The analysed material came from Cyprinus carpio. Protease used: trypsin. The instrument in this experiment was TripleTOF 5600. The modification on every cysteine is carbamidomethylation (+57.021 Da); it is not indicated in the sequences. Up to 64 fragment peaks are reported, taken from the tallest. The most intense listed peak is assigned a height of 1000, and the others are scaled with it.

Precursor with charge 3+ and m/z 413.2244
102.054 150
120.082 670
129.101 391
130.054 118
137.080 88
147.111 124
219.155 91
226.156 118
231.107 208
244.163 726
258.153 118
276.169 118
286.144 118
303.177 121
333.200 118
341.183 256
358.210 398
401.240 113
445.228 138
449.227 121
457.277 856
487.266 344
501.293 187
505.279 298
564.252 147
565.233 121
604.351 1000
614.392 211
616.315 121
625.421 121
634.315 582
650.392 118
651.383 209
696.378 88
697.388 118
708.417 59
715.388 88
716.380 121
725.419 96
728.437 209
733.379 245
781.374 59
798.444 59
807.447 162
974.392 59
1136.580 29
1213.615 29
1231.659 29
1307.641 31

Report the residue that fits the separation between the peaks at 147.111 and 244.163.
Observed difference: 97.052. Matching residue: proline (P). Residue mass: 97.053.

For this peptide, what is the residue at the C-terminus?
K, that is, lysine.

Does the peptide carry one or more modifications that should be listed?
No reportable modification.

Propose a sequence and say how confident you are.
{"KFGATEFVNPK": "99%"}

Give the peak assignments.
102.05 = imm E; 120.08 = imm F; 129.10 = y1-H2O; 147.11 = y1; 244.16 = y2; 276.17 = b2; 341.18 = y3-NH3; 358.21 = y3; 457.28 = y4; 487.27 = b5-H2O; 505.28 = b5; 604.35 = y5; 616.32 = b6-H2O; 634.32 = b6; 715.39 = y6-H2O; 733.38 = y6; 781.37 = b7

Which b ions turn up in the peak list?
b2, b5, b6 and b7.